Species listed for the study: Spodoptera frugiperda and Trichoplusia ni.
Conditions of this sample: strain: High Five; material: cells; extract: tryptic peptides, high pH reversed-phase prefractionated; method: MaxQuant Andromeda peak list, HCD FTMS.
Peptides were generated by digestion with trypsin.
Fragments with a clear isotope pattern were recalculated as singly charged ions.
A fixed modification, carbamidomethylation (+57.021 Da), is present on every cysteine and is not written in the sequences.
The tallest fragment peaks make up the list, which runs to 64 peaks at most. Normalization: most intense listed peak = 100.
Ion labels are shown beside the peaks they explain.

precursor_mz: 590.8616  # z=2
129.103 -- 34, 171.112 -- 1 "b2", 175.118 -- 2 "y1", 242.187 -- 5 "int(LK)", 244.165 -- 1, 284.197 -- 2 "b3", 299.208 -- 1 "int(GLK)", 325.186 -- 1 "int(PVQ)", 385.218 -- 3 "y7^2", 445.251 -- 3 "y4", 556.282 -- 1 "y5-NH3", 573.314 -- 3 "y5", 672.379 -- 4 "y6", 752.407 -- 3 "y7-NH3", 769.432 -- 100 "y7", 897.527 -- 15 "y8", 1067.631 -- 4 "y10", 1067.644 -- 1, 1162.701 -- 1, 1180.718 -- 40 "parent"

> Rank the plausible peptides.
LGLKPVQGVNR
Estimated confidence: very high

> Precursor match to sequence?
Error in ppm: -0.1 (calculated m/z 590.8617).

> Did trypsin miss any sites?
No missed sites.

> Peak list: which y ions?
y1, y4, y5, y6, y7, y8 and y10.